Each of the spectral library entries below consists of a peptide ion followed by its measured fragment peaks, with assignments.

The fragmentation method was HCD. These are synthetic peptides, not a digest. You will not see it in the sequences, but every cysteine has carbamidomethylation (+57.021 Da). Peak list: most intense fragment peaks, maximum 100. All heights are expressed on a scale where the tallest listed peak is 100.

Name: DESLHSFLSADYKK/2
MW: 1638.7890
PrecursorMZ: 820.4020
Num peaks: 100
100.553 2
100.576 1
110.071 4 imm H
129.102 19 y1-18
130.085 2 y1-17
136.075 3 imm Y
147.113 11 y1
175.117 3
178.200 2
198.833 1
245.076 4 b2
275.207 5 y2
288.201 3
292.163 4
314.097 4 b3-18
332.109 9 b3
336.455 2
338.184 2 int. SLH
371.968 2
372.021 2
391.235 2
420.257 2
427.182 7 b4-18
438.272 28 y3
445.195 3 b4
553.298 6 y4
554.257 7 a5
567.655 2
582.249 24 b5
589.300 3 y10-18^2+
590.290 2
598.310 24 y10^2+
624.343 3 y5
625.333 2
647.851 2
654.851 5 y11^2+
655.354 8
657.888 2
669.280 11 b6
670.293 3
698.367 27 y12^2+
711.371 10 y6
713.357 3
731.366 3
738.859 2
747.350 7 b13^2+
748.379 2
753.880 5 y13-18^2+
755.872 3
756.365 17
758.345 2
762.887 27 y13^2+
775.379 3
777.368 2
779.365 3
780.895 2
787.377 11
788.378 81
791.846 2
792.859 2
797.880 2
798.343 7 b7-18
798.888 4
802.404 9
803.390 8
811.396 79 prec-18^2+
811.895 100 prec-17^2+
812.880 11
814.710 2
815.400 2
816.357 9 b7
824.456 10 y7
889.425 2
896.015 2
925.542 2
929.432 13 b8
971.528 10 y8
972.519 5
1010.435 2
1016.471 4 b9
1021.548 2
1058.553 30 y9
1060.542 3
1069.478 2 b10-18
1118.105 4
1118.369 2
1118.909 3
1122.543 2
1184.510 2 b11-18
1195.612 16 y10
1202.539 19 b11
1246.384 2
1269.982 2
1338.573 2
1347.603 2 b12-18
1365.600 14 b12
1394.306 2
1407.578 2
1493.698 8 b13
1527.810 2
ID confidence: confident